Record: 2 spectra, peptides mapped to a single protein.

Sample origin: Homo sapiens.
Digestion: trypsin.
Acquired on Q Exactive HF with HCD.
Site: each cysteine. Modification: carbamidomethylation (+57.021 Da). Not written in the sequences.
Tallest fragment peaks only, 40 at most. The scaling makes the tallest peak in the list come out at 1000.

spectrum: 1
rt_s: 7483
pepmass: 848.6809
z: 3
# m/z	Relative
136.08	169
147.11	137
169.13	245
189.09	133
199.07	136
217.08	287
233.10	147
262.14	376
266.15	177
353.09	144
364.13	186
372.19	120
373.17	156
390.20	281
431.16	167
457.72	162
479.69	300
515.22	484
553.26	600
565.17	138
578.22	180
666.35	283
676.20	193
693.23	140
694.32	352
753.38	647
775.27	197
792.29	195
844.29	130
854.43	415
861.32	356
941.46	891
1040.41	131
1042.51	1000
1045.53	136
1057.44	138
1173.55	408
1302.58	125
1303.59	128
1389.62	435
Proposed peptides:
1. QGS(+79.97)PDQVS(+79.97)PVSEMTSTSLYQDK (confidence 0.99)
Fragment ions:
ion	m/z
y9	1042.51
y8	941.46
y6	753.38
y4	553.26
y12	1389.62
y7	854.43
y10	1173.55
y2	262.14
b8-H3PO4	861.32
b7-H3PO4	694.32
internal-SE	217.08
y5	666.35
y3	390.20
b7-NH3	775.27
b7	792.29
b6-NH3	676.20
internal-VS(+79.97)P	364.13
Y immonium	136.08
y3-NH3	373.17
internal-MT	233.10
b3	353.09
b6	693.23
b5	565.17
b10-H3PO4	1057.44
y1	147.11
internal-SE-H2O	199.07
internal-TS	189.09
y11 isotope	1303.59
y11	1302.58
y3-H2O	372.19

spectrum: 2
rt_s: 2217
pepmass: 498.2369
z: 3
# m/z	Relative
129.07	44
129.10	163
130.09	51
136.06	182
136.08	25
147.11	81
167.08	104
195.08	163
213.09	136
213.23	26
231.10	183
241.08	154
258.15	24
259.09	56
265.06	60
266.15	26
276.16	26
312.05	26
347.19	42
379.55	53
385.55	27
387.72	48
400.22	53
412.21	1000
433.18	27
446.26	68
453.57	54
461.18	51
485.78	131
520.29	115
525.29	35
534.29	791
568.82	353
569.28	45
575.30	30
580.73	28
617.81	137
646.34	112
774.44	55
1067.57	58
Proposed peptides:
1. EEPS(+79.97)PVKAEVAEK (confidence 0.99)
Fragment ions:
ion	m/z
y11^3	412.21
y11-H3PO4^2	568.82
a2	231.10
y1-H2O	129.10
b2-H2O	241.08
y11^2	617.81
y9^2	485.78
y10-H3PO4^2	520.29
y6	646.34
y1	147.11
y4	446.26
b2	259.09
y7	774.44
internal-PS(+79.97)PV	461.18
y1-NH3	130.09
y7^2	387.72
y10^2	569.28
y3	347.19
y5	575.30
y2	276.16
y2-H2O	258.15

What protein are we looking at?
Microtubule-associated protein 1B (MAP1B, P46821).